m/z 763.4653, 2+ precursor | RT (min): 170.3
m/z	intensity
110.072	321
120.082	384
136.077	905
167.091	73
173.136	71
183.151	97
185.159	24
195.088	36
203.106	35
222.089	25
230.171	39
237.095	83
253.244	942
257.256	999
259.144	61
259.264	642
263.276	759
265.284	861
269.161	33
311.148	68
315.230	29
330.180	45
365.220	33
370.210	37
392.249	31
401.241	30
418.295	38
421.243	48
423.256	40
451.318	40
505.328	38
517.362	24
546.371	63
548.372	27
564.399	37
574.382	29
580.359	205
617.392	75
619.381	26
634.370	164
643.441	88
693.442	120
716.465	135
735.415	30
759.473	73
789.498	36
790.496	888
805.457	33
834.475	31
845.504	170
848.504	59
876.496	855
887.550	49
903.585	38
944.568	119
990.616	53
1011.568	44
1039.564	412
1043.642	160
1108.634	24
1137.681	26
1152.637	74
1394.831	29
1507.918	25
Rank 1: [TMTpro]-LQAVEVVITHL [90%]
PTMs: a TMTpro tag on the N-terminus | Molecular formula: C64[13C]7H121N15[15N]2O19 | Theoretical neutral mass: 1524.9200 Da | Explained intensity: 10% | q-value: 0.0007 | Residues whose order the peaks leave open: Q2-A3
Marked peaks:
immonium H 110.072
y2 269.161
y3 370.210
b1 418.295
b3 617.392
b4 716.465
b5 845.504
b6 944.568
b7 1043.642
y10 1108.634
b10 1394.831

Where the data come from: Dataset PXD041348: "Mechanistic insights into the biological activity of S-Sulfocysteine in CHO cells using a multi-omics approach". The biological source of the sample is Cricetulus griseus. Protease used: trypsin. Instrument | timsTOF Pro.